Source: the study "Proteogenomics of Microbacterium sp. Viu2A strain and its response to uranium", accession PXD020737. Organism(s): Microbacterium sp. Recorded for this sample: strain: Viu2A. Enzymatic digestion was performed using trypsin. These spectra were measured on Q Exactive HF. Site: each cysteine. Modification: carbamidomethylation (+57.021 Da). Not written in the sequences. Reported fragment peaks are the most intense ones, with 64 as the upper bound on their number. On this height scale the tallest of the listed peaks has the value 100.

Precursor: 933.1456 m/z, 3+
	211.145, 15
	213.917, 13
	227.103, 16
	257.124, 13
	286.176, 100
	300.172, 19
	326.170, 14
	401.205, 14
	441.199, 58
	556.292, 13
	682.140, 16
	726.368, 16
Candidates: {"IWQQIFDNNLGASGVKATQPEVDPIG": "low, 60%"}
Precursor neutral mass: 2796.415 Da
Interpreted peaks:
211.145	internal PI
227.103	internal PE
257.124	internal QQ
286.176	y3
300.172	b2
326.170	internal PEV
401.205	y4
441.199	internal PEVD
556.292	b4
726.368	y7